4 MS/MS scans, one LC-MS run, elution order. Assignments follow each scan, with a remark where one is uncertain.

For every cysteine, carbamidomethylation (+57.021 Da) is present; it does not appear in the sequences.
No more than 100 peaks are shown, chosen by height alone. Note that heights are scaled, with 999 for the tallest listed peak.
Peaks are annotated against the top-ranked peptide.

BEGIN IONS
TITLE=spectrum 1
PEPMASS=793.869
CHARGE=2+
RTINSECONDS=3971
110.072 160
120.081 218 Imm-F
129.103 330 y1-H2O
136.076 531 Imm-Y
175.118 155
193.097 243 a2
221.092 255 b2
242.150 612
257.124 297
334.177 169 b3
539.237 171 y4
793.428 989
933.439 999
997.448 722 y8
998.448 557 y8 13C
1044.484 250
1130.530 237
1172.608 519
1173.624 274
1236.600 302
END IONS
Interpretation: GYLQQPDFVNMM[+15.9949]K [about even]; alternatively GYLQQPDFVNM[+15.9949]MK [about even]

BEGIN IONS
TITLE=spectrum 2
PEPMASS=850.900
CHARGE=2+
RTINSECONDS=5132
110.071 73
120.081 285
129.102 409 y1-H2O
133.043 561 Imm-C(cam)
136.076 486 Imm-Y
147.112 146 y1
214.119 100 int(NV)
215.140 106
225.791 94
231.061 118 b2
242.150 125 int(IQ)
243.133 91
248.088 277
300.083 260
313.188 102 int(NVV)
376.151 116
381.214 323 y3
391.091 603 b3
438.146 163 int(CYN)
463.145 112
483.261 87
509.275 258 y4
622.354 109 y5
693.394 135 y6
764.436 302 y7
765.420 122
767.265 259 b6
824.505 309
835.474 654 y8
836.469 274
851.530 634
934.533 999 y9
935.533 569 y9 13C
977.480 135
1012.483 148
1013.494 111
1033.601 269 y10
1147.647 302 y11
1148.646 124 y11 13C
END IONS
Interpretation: DDCYNVVAAAIQYAK [almost certain]

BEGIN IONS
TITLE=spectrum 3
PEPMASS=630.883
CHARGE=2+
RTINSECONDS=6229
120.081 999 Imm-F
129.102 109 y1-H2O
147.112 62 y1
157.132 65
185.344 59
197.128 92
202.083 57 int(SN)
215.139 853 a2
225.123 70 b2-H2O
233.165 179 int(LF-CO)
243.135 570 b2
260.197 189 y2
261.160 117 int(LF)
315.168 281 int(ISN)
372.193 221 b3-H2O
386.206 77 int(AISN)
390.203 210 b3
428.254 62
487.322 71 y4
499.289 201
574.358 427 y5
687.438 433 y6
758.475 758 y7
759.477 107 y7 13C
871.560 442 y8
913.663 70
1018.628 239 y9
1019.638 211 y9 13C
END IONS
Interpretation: ELFLAISNILK [almost certain]

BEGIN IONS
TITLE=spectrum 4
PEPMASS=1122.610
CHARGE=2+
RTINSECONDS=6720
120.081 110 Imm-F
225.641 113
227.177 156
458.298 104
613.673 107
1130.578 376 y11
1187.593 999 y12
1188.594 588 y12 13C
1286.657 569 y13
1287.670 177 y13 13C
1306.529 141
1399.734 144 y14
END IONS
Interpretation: VVLGFLESLVGPETDQLAAASK [about even]

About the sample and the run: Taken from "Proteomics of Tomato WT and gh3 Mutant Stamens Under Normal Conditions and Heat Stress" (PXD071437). Species sampled: Solanum lycopersicum. Sample conditions: strain: Micro-Tom; material: stamens from 10 mm floral buds. enzyme=trypsin. Instrument of acquisition: Q Exactive.